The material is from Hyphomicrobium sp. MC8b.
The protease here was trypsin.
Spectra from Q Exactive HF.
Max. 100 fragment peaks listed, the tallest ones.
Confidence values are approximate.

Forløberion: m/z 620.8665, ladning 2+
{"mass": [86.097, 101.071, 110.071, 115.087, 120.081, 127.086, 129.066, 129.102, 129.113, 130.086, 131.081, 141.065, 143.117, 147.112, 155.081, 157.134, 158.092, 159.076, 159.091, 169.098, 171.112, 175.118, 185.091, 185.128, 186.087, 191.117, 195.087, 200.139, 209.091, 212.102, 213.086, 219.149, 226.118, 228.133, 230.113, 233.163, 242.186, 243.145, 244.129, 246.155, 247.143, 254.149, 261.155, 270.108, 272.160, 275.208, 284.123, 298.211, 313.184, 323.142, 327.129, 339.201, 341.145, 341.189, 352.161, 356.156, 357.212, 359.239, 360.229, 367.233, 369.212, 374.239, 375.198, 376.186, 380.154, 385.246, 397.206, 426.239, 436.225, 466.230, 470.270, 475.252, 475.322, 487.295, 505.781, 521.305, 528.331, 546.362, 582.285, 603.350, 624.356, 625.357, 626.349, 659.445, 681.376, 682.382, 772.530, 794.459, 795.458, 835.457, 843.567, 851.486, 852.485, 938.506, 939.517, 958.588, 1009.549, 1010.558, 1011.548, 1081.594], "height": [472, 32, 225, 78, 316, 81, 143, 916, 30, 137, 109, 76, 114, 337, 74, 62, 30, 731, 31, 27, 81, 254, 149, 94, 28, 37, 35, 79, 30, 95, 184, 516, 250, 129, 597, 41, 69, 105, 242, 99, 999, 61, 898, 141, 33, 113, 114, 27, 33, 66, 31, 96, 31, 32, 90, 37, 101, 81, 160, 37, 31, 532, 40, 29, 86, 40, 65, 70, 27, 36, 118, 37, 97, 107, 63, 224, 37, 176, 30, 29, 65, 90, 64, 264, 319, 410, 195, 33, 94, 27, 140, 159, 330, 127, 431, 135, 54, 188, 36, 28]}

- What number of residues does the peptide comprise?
  Peptide length = 13 residues.

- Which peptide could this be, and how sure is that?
  AGGPDALIASLKK
How sure: confident, 99%

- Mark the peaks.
  - y1-H2O, 129.10
- L/I immonium, 86.10
- y1, 147.11
- y6, 659.45
- y7, 772.53
- y5, 546.36
- b2, 129.07
- y8, 843.57
- y1-NH3, 130.09
- y9, 958.59
- y2, 275.21
- y4, 475.32
- b5-H2O, 380.15
- y10(2+), 528.33
- a2, 101.07
- a3, 158.09
- b7, 582.29
- b3, 186.09